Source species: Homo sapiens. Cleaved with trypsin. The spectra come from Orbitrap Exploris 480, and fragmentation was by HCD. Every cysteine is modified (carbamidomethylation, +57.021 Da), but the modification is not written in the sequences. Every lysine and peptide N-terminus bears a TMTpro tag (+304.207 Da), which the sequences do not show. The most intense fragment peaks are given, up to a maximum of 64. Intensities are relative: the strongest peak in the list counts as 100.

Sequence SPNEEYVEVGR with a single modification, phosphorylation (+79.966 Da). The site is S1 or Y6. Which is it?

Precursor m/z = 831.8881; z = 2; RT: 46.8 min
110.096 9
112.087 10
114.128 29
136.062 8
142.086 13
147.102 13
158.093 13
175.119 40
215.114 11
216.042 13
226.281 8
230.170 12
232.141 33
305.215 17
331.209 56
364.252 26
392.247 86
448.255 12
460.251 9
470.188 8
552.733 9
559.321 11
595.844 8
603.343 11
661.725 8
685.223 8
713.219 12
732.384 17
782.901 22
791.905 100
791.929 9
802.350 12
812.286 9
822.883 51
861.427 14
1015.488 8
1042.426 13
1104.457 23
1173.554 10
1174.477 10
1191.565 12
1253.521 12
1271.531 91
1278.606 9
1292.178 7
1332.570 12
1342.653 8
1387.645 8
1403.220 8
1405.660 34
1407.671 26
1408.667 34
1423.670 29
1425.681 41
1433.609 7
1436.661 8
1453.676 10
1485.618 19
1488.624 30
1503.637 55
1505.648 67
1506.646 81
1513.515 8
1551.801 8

The observation of b1 at 392.247, b4 at 732.384 and y10 at 1271.531 is consistent with Y6 and inconsistent with S1. The site is Y6, that is, SPNEEY[+79.9663]VEVGR.

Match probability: 0.99
Fragment matches: 112.087 is imm. R-NH3, 158.093 is y1-NH3, 175.119 is y1, 215.114 is y2-NH3, 216.042 is imm. Y(ph), 232.141 is y2, 305.215 is cleaved tag, 331.209 is y3, 364.252 is a1, 392.247 is b1, 460.251 is y4, 470.188 is int. PNEE, 559.321 is y5, 603.343 is b3, 713.219 is int. PNEEY[+79.9663], 732.384 is b4, 782.901 is prec-H3PO4++, 802.350 is y6, 812.286 is int. PNEEY[+79.9663]V, 822.883 is prec-H2O++, 861.427 is b5, 1042.426 is y8-H2O, 1104.457 is b6, 1174.477 is y9, 1253.521 is y10-H2O, 1271.531 is y10, 1332.570 is b8